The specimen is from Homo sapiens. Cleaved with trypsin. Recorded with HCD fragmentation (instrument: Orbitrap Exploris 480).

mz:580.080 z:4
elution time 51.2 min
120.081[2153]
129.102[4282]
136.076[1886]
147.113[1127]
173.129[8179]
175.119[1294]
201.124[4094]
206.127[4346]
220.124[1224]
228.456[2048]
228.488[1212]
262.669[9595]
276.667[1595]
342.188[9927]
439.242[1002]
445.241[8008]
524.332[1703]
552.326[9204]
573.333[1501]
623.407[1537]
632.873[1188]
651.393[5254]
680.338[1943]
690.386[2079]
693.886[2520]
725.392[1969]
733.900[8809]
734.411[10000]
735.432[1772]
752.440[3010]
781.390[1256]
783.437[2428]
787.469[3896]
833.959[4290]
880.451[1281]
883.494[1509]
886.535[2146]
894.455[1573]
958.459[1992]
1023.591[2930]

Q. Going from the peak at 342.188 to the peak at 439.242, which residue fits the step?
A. Gap of 97.054 observed, consistent with residue mass 97.053 for proline (P).

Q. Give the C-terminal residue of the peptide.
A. It is lysine (K).

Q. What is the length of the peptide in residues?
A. 21 residues long.

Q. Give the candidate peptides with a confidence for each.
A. ARNPLVTVSDLQHVTLKPNSK
Posterior probability: 99%

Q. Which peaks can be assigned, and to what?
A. [(129.10, "y1-H2O"), (147.11, "y1"), (173.13, "VT-CO internal"), (201.12, "VT internal"), (220.12, "b4^2+"), (276.67, "b5^2+"), (342.19, "b3"), (439.24, "b4"), (445.24, "y4"), (524.33, "a5"), (552.33, "b5"), (573.33, "y5"), (632.87, "y11^2+"), (651.39, "b6"), (690.39, "y12^2+"), (725.39, "y13-NH3^2+"), (733.90, "y13^2+"), (752.44, "b7"), (783.44, "y14^2+"), (787.47, "y7"), (833.96, "y15^2+"), (883.49, "y16^2+"), (886.54, "y8"), (1023.59, "y9")]

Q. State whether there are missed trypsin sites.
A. The chain stayed uncut after R2, which makes 1.

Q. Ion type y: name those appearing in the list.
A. y1, y4, y5, y7, y8, y9, y11, y12, y13, y14, y15 and y16.

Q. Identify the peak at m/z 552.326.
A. The peak at m/z 552.326 is the ion b5, which here means the first 5 residues (ARNPL), charge 1+.